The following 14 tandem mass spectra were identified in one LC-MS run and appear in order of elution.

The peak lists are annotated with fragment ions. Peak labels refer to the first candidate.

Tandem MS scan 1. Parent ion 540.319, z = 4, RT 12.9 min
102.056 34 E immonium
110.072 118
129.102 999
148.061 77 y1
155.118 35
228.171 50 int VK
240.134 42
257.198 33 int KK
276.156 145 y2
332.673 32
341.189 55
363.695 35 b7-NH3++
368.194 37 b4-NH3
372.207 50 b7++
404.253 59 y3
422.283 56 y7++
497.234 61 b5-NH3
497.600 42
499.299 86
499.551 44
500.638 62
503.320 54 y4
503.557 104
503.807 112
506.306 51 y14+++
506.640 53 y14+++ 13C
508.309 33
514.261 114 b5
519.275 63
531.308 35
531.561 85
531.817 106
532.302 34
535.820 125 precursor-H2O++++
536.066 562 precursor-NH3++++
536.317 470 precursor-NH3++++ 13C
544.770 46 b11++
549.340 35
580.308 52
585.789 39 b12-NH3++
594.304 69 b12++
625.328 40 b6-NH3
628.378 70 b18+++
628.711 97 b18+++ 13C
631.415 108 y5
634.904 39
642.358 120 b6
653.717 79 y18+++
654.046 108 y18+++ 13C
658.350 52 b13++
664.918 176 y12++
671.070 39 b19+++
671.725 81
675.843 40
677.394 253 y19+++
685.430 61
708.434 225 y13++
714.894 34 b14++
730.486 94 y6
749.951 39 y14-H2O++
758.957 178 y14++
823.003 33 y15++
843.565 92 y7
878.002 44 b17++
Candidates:
1) KANAEKTSGSNVKIVKVKKE (prob. 99%)
Molecular formula: C93H168N28O30
Matched intensity: 63%
Bond coverage: 15 of 19
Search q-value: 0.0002
From protein: ATP synthase F(1) complex subunit epsilon, mitochondrial (ATP5F1E, P56381)
Order taken from the database: N3-E5, G9-N11

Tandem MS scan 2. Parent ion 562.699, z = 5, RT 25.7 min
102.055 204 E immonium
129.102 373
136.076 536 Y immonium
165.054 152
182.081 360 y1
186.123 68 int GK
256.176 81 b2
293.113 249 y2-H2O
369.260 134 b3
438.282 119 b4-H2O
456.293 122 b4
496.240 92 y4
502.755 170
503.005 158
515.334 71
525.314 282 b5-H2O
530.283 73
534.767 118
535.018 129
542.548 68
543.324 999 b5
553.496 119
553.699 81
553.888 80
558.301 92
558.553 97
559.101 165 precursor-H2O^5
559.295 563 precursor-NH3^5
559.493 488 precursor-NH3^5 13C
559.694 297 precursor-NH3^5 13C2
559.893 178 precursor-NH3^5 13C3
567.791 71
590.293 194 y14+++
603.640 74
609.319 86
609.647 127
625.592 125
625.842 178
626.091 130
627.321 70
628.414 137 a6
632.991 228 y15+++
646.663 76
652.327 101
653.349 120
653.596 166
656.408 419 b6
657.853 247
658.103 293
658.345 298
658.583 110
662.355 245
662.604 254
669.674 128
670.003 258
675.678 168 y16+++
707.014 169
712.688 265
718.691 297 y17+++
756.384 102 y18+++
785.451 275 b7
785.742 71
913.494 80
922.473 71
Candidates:
1) RVISSIEQKTERNEKKQQMGKEY (prob. 90%)
Molecular formula: C118H201N37O40S
Matched intensity: 55%
Bond coverage: 10 of 22
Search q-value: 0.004
From protein: 14-3-3 protein beta/alpha (YWHAB, P31946)
Order taken from the database: R1-V2, T10-M19, G20-E22

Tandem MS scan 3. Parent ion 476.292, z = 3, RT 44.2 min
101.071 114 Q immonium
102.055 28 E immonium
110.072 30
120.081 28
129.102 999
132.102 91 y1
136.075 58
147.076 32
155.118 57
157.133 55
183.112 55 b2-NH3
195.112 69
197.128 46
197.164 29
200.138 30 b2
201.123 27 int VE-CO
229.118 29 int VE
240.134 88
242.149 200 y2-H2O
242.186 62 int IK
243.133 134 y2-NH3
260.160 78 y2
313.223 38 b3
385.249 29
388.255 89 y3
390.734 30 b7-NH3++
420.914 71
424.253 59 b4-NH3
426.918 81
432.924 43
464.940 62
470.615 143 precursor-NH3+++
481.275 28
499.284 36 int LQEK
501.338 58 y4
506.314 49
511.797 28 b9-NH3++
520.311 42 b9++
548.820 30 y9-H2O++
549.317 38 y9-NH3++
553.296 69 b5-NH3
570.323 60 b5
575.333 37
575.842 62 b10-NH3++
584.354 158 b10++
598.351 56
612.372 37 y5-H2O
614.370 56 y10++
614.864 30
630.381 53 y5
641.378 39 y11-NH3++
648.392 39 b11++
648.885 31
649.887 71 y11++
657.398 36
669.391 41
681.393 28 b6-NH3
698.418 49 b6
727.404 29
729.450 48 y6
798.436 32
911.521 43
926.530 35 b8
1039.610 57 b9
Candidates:
1) KALQEKVEIKQL (prob. 99%)
Molecular formula: C64H115N17O19
Matched intensity: 51%
Bond coverage: 10 of 11
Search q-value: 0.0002
From protein: X-ray repair cross-complementing protein 5 (XRCC5, P13010)
Order taken from the database: Q4-E5

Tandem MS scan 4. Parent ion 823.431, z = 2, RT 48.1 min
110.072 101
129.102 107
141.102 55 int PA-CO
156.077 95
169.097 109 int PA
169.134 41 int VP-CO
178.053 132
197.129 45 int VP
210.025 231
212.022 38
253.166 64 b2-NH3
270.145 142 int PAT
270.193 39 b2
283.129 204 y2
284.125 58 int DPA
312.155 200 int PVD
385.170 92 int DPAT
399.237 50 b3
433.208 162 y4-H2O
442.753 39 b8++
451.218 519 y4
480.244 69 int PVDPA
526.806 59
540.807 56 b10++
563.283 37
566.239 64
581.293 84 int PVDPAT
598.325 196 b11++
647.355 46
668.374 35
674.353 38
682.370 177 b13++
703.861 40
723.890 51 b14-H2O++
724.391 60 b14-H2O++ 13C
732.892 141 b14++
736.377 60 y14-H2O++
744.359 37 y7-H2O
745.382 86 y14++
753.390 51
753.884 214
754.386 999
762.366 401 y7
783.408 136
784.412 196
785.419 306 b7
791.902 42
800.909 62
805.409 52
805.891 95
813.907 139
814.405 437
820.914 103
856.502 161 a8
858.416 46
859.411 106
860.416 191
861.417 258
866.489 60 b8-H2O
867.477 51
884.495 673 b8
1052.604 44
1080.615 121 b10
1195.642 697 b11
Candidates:
1) RIEGSNKVPVDPATY (prob. 99%)
Molecular formula: C72H116N20O24
Matched intensity: 55%
Bond coverage: 9 of 14
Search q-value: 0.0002
From protein: Gelsolin (GSN, P06396)
Order taken from the database: G4-K7, P9-V10, P12-A13

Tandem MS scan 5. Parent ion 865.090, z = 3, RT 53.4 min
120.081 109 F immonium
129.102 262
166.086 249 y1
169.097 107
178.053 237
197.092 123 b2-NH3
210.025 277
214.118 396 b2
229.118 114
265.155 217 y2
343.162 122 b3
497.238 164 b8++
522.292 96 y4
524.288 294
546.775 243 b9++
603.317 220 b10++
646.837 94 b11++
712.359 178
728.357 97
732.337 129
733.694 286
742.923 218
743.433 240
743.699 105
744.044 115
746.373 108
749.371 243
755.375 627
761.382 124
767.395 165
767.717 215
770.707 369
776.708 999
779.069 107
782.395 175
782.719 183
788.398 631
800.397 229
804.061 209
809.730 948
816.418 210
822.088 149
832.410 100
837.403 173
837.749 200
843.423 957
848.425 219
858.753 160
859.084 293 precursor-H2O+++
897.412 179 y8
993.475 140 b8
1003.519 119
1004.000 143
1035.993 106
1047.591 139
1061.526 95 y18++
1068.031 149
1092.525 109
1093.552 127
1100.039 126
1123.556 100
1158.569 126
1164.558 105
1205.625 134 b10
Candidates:
1) VNEEDHLRVISM[Oxidation]EKGGNM[Oxidation]KEVF (prob. 90%)
Molecular formula: C109H177N31O38S2
Matched intensity: 20%
Bond coverage: 11 of 21
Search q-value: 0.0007
From protein: Creatine kinase M-type (CKM, P06732)
Order taken from the database: V1-N2, D5-R8, M12-K14, G15-M18, K19-E20

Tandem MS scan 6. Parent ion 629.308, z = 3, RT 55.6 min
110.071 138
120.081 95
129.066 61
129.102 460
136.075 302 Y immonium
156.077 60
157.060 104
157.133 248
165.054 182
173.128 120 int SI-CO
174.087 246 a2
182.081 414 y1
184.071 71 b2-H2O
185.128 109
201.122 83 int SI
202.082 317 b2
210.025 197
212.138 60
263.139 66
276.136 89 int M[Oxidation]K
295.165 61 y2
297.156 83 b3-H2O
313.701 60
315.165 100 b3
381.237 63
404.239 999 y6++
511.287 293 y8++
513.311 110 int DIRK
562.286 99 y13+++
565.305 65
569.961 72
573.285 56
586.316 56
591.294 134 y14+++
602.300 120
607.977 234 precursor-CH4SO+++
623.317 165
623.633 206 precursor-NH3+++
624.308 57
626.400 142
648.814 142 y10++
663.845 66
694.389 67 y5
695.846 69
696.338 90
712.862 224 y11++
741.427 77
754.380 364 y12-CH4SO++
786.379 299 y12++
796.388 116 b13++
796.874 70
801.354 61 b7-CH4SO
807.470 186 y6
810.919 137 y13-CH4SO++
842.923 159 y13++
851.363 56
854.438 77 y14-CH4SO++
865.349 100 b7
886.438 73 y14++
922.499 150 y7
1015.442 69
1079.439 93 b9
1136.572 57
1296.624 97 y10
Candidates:
1) NSIM[Oxidation]KC[Carbamidomethyl]DVDIRKDLY (prob. 99%)
Molecular formula: C79H132N22O27S2
Matched intensity: 66%
Bond coverage: 11 of 14
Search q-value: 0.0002
Order taken from the database: C6-D7, R11-D13

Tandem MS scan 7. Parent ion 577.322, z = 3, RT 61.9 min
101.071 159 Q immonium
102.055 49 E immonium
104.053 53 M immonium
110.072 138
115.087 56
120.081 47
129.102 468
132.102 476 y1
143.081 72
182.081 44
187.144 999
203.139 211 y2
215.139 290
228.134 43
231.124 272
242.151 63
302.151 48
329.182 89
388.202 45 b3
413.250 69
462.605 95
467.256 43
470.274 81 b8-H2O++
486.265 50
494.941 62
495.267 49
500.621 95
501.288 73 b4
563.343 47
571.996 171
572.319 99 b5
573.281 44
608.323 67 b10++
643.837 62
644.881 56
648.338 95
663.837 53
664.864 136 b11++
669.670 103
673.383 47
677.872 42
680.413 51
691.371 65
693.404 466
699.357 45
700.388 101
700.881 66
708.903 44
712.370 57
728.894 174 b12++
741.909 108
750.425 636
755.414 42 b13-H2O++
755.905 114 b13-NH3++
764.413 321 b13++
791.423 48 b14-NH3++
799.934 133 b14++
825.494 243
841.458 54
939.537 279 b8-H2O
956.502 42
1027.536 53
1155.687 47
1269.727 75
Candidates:
1) KMQLAKKEEELQAAL (prob. 99%)
Molecular formula: C75H132N20O24S
Matched intensity: 30%
Bond coverage: 8 of 14
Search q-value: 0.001
Order taken from the database: K1-Q3, K6-E10

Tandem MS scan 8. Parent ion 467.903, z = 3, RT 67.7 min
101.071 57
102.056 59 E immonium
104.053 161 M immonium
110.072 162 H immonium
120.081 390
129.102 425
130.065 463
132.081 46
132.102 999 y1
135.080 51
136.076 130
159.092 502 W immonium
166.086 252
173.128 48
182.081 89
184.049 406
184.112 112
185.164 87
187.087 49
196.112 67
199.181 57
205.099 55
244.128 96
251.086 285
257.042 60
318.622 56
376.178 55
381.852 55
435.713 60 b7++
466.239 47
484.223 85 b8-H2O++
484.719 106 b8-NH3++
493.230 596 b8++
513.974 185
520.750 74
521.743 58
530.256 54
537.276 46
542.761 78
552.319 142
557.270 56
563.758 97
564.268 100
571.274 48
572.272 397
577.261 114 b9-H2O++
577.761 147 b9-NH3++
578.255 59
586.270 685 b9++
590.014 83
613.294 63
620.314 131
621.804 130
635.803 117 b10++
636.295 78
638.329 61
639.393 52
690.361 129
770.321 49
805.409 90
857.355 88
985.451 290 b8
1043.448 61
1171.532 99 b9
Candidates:
1) KSHRTEMDWVL (prob. 90%)
Molecular formula: C61H96N18O18S
Matched intensity: 42%
Bond coverage: 4 of 10
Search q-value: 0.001
From protein: Heterogeneous nuclear ribonucleoprotein F (HNRNPF, P52597)
Order taken from the database: K1-M7

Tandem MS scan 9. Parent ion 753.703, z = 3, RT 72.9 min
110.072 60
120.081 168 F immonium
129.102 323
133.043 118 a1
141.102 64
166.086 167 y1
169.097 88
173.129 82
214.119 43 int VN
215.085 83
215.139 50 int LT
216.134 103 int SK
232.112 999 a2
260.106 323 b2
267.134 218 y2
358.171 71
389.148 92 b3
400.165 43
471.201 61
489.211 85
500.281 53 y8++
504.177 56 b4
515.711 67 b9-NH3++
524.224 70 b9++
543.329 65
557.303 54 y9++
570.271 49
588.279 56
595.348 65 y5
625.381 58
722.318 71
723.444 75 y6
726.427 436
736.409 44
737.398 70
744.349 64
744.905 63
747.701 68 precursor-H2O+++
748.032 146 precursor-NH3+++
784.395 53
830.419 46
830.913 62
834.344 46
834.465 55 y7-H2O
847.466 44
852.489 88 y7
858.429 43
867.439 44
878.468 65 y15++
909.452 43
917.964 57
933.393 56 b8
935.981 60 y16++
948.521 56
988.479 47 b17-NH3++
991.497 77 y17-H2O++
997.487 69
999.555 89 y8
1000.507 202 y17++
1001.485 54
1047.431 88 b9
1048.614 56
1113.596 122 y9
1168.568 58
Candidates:
1) C[Carbamidomethyl]VEDSKDVNVNFEKSKLTF (prob. 99%)
Molecular formula: C98H155N25O34S
Matched intensity: 59%
Bond coverage: 12 of 18
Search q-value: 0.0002
From protein: Prostaglandin E synthase 3 (PTGES3, Q15185)
Order taken from the database: C1-V2, S5-V8, S15-L17

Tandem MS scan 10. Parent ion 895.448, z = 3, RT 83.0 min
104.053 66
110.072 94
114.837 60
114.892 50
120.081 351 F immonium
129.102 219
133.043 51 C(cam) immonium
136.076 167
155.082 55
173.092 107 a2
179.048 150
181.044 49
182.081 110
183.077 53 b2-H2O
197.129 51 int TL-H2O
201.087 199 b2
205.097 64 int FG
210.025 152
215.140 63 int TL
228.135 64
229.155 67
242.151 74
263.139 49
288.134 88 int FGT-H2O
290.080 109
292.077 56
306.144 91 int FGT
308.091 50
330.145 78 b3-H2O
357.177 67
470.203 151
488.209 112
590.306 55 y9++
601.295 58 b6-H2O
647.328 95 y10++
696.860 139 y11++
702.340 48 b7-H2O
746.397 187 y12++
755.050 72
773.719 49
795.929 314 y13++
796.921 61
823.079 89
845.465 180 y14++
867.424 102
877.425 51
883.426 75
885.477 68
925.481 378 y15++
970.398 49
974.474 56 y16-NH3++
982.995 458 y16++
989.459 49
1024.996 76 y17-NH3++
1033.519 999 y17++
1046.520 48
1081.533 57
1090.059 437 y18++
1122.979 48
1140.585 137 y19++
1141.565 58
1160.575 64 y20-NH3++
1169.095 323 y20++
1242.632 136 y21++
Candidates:
1) EAFGTLTDC[Carbamidomethyl]VVVVNPQTKRSRC[Carbamidomethyl]F (prob. 99%)
Molecular formula: C115H186N34O36S2
Matched intensity: 65%
Bond coverage: 13 of 22
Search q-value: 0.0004
From protein: Heterogeneous nuclear ribonucleoprotein A0 (HNRNPA0, Q13151)
Order taken from the database: E1-A2, P15-F23

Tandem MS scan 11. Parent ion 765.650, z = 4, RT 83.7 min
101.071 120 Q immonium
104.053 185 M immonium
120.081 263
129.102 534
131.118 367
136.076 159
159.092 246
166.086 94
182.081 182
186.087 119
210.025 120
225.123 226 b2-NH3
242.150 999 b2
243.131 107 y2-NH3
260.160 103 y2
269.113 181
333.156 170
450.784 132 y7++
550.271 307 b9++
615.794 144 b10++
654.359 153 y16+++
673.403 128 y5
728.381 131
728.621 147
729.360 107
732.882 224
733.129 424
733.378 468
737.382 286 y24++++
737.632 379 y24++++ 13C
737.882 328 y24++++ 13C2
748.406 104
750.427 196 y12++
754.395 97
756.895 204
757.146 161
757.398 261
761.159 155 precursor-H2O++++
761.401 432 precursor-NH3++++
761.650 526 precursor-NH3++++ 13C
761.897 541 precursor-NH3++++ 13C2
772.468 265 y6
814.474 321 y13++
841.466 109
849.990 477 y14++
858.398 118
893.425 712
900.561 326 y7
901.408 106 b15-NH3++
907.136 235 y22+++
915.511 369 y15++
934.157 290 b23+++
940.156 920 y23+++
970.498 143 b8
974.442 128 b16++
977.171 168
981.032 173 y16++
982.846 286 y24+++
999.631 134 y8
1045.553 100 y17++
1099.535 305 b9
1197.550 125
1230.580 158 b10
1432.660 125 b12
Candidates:
1) LQVSRQEEEMMAKEEELVKVREKQL (prob. 99%)
Molecular formula: C129H223N37O44S2
Matched intensity: 63%
Bond coverage: 15 of 24
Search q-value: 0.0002
From protein: Myosin-9 (MYH9, P35579)
Order taken from the database: S4-E8, R21-K23, Q24-L25

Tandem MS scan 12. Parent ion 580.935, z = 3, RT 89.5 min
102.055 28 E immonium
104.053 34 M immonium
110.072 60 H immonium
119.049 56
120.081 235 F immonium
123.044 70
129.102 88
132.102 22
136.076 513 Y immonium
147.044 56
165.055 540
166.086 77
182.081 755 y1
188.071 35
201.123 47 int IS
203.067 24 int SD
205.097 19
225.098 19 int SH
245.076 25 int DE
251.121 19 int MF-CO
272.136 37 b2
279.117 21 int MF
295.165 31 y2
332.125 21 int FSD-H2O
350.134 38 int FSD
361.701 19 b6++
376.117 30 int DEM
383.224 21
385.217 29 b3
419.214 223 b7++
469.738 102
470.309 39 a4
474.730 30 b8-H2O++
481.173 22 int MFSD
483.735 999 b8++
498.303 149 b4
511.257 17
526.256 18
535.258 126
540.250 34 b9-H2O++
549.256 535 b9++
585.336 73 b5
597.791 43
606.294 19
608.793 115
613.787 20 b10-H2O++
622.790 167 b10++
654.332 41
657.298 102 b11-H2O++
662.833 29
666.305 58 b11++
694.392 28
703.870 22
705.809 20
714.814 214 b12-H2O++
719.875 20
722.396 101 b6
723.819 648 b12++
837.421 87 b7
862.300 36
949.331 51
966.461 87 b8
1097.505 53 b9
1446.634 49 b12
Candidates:
1) RDLISHDEMFSDIY (prob. 99%)
Molecular formula: C76H113N19O26S
Matched intensity: 77%
Bond coverage: 12 of 13
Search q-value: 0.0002
From protein: Translationally-controlled tumor protein (TPT1, P13693)
Order taken from the database: R1-D2

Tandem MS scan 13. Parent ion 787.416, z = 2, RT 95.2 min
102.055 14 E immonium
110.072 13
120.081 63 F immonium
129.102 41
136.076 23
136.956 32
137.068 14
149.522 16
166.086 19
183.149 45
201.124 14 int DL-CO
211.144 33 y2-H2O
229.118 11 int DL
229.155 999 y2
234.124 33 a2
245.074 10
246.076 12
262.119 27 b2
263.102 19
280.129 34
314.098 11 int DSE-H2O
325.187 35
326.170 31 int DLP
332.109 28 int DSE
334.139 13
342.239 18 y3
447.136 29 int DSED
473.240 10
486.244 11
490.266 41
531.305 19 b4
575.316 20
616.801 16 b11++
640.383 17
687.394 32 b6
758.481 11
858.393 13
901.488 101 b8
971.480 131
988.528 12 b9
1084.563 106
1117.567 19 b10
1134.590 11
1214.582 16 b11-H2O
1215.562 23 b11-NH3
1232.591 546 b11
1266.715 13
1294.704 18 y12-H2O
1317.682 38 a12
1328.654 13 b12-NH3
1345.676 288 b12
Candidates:
1) NFIRGVVDSEDLPL (prob. 99%)
Molecular formula: C70H112N18O23
Matched intensity: 78%
Bond coverage: 8 of 13
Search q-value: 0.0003
Order taken from the database: N1-F2, I3-R4, G5-V6, V7-D8, P13-L14

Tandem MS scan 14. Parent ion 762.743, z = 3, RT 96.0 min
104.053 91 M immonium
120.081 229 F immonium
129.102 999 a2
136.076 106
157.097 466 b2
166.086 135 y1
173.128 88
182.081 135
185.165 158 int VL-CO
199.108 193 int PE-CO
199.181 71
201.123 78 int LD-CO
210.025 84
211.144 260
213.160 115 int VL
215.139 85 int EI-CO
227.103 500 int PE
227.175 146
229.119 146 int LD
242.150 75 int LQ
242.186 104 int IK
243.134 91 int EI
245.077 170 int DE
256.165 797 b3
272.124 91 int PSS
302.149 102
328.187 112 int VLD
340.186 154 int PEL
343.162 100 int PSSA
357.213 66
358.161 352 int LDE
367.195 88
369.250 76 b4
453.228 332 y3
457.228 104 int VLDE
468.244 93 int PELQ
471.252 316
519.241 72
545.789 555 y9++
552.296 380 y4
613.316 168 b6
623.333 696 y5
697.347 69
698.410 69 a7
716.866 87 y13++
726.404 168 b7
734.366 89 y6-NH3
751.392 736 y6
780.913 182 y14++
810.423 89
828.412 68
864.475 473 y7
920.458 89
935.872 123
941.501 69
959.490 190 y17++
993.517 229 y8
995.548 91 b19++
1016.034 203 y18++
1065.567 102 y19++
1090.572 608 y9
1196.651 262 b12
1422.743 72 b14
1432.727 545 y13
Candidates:
1) GVVLDEIKPSSAPELQAVRMF (prob. 99%)
Molecular formula: C102H168N26O31S
Matched intensity: 85%
Bond coverage: 15 of 20
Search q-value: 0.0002
From protein: Coatomer subunit epsilon (COPE, O14579)
Order taken from the database: G1-V2, D5-E6, P9-A12

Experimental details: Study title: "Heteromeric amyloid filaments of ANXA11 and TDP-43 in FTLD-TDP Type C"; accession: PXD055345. The analysed material came from Homo sapiens. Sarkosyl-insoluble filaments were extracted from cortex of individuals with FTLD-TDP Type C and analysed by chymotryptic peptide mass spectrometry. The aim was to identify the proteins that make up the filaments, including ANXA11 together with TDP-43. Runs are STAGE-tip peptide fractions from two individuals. Recorded for this sample: material: prefrontal cortex, sarkosyl-insoluble filament extract; clinical group: FTLD-TDP type C; extract: sarkosyl-insoluble, chymotrypsin digest; fraction: 3. The peptides result from digestion with chymotrypsin. Which instrument and fragmentation? Q Exactive Plus and HCD.